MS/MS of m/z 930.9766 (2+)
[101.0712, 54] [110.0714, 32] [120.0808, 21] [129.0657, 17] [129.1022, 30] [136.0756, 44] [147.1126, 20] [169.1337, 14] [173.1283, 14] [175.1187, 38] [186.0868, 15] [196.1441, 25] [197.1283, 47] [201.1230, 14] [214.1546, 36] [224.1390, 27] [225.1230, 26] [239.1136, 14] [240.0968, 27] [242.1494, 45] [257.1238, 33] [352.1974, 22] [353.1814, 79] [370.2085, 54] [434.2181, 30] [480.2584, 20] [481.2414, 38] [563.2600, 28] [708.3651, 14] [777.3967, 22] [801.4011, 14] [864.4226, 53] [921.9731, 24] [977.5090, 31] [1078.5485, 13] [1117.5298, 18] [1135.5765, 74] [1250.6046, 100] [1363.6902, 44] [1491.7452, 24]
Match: QLQQIDGTLSTIEMQR (very high)
Calculated mass: 1859.9411 Da; Precursor error: -1.3 ppm
Interpreted peaks: a1 = 101.0712 | internal LS-CO = 173.1283 | y1 = 175.1187 | internal LS = 201.1230 | a2 = 214.1546 | b2-H2O = 224.1390 | b2-NH3 = 225.1230 | b2 = 242.1494 | internal QQ = 257.1238 | b3-H2O = 352.1974 | b3-NH3 = 353.1814 | b3 = 370.2085 | y3 = 434.2181 | b4-H2O = 480.2584 | b4-NH3 = 481.2414 | y4 = 563.2600 | b6-H2O = 708.3651 | y6 = 777.3967 | y14-H2O 2+ = 801.4011 | y7 = 864.4226 | p-H2O 2+ = 921.9731 | y8 = 977.5090 | y9 = 1078.5485 | y10 = 1135.5765 | y11 = 1250.6046 | y12 = 1363.6902 | y13 = 1491.7452

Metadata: The origin of the sample is Drosophila melanogaster. The digesting enzyme was trypsin. Fragmentation: HCD; instrument: Q Exactive.